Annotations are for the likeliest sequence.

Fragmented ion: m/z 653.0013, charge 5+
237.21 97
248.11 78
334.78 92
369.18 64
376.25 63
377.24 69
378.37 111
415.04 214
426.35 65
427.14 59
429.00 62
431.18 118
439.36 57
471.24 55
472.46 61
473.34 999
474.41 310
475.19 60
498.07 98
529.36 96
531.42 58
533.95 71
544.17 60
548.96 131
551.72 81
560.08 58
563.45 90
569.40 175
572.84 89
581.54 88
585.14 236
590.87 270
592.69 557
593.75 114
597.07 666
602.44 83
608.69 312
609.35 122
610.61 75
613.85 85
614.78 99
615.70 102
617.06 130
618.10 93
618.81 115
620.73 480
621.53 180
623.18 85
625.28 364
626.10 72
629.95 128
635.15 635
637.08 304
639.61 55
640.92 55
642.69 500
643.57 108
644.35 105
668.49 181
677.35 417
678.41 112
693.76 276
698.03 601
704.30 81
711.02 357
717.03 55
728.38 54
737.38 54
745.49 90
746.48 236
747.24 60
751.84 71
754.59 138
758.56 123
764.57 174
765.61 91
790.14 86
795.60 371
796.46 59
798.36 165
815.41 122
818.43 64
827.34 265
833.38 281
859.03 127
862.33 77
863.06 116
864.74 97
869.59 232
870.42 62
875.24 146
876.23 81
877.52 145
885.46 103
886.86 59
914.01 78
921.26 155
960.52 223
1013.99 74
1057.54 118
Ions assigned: 376.25: y1 | 473.34: y2 | 237.21: y2^2 | 677.35: y4 | 764.57: y5 | 877.52: y6 | 711.02: y8^2 | 569.40: b3 | 668.49: b4 | 869.59: b6 | 754.59: b12^2 | 885.46: b14^2 | 921.26: b15^2 | 602.44: y3-H2O | 745.49: b12-H2O^2 | 746.48: y5-H2O or y9^2 | 474.41: y2 isotope | 678.41: y4 isotope | 765.61: y5 isotope | 870.42: b6 isotope
Best hit: [TMT6plex]-LLIVSNPVDILTYVAWK[TMT6plex]ISGFPK[TMT6plex], confident, 99%
PTMs: a TMT 6/10/11-plex tag on the N-terminus, a TMT 6/10/11-plex tag on K17 and a TMT 6/10/11-plex tag on K23; Monoisotopic mass: 3259.9557 Da; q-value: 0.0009; From protein: L-lactate dehydrogenase A chain (LDHA, P00338); Residues: 133-155; Organism: Homo sapiens

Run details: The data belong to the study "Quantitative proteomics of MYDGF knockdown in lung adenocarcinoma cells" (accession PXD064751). Taxon: Homo sapiens. Digestion enzyme: trypsin. Measured on Orbitrap Fusion Lumos (CID). Low-resolution MS/MS; allow 0.5 m/z on fragment masses.